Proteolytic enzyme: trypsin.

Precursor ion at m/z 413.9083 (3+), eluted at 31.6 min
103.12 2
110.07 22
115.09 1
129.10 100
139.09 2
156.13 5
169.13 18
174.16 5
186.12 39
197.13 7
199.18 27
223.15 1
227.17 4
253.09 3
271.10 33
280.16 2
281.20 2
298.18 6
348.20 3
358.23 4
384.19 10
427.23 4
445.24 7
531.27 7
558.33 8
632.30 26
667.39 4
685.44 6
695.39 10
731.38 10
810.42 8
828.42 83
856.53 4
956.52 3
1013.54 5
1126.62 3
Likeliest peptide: LLGKPVTFLHD [99%]
Modified residues: none
Chemical formula: C59H94N14O15
Theoretical neutral mass: 1238.7023 Da
Error: +0.6 ppm
Explained intensity: 66%
Bonds covered: 8 of 10
Measured neutral mass: 1238.703 Da
Assignments:
* 271.10 = y2+
* 384.19 = y3+
* 632.30 = y5+
* 731.38 = y6+
* 828.42 = y7+
* 956.52 = y8+
* 1013.54 = y9+
* 1126.62 = y10+
* 227.17 = b2+
* 856.53 = b8+
* 253.09 = y2-H2O+
* 810.42 = y7-H2O+
* 199.18 = a2+
* 186.12 = internal GK
* 197.13 = internal PV
* 280.16 = internal PVT-H2O
* 298.18 = internal PVT
* 445.24 = internal PVTF
* 558.33 = internal PVTFL
* 695.39 = internal PVTFLH
* 110.07 = immonium H